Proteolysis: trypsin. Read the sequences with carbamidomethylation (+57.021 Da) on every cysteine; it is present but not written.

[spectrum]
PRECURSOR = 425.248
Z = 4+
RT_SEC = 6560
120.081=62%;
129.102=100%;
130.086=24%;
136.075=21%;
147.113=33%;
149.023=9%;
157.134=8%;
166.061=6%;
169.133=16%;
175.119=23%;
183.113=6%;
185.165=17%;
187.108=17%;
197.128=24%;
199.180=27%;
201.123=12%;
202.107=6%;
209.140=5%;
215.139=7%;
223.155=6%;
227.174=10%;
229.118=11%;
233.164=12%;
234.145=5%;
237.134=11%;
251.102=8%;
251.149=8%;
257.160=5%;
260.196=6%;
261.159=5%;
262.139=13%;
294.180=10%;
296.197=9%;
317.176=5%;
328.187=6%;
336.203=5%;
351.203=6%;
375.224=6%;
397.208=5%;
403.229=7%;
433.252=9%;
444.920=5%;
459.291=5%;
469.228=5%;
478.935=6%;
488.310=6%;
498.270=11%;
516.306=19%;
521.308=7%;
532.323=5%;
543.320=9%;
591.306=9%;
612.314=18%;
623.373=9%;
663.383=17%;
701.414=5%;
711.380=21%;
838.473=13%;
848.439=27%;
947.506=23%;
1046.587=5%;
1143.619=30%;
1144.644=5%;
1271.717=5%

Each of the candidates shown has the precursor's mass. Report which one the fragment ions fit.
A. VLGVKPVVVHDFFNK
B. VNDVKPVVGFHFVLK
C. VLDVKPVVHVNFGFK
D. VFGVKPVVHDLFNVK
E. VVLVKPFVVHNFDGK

Option: C; peptide: VLDVKPVVHVNFGFK. How many b and y ions match? 2 for A, 3 for B, 12 for C, 2 for D and 1 for E.

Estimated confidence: 0.99
Ion assignments: 120.081 [imm(F)], 129.102 [y1-H2O], 130.086 [y1-NH3], 147.113 [y1], 185.165 [a2], 294.180 [y2], 296.197 [int PVV], 328.187 [b3], 336.203 [int VVH], 351.203 [y3], 433.252 [int PVVH], 498.270 [y4], 532.323 [int PVVHV], 612.314 [y5], 711.380 [y6], 848.439 [y7], 947.506 [y8], 1046.587 [y9], 1143.619 [y10], 1271.717 [y11]